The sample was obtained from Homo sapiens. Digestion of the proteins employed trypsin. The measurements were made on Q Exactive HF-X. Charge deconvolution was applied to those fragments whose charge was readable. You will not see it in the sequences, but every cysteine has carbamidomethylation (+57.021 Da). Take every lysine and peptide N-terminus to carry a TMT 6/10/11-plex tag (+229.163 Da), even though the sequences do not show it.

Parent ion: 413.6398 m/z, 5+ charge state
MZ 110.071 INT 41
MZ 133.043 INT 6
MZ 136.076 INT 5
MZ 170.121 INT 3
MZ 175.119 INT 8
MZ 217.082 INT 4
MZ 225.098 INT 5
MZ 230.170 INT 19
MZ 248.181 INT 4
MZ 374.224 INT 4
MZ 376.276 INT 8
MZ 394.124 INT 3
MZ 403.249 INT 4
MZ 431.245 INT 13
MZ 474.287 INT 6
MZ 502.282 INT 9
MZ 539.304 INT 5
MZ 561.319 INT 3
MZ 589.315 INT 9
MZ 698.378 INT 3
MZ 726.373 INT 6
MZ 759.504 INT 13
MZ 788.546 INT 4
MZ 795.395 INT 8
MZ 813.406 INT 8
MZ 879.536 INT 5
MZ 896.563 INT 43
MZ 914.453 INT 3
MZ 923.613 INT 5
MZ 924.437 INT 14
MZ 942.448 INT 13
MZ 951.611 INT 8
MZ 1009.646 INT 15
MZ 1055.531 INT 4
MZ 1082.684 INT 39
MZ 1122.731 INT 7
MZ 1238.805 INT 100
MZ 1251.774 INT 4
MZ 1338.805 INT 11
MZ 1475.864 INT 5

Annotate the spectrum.
896.56 (y5+) | 110.07 (H immonium) | 230.17 (cleaved tag) | 1009.65 (y6+) | 924.44 (b8-H2O+) | 431.25 (b3+) | 759.50 (y4+) | 942.45 (b8+) | 1338.81 (y9+) | 502.28 (b4+) | 589.32 (b5+) | 813.41 (b7+) | 376.28 (y1+) | 795.40 (b7-H2O+) | 1122.73 (y7+) | 726.37 (b6+) | 474.29 (a4+) | 225.10 (SH internal) | 879.54 (y5-NH3+) | 1475.86 (y10+) | 374.22 (b2+) | 1055.53 (b9+) | 1251.77 (y8+) | 217.08 (SE internal) | 403.25 (a3+) | 561.32 (a5+) | 914.45 (a8+) | 698.38 (a6+)

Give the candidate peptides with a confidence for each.
1. SGGASHSELIHNLRK: 0.99

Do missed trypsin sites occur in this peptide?
1 (after R14).

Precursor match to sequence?
The m/z should be 413.6401 in theory, so the error is -0.7 ppm.

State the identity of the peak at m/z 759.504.
m/z 759.504 is identified as y4+, representing the last 4 residues (NLRK), charge 1+.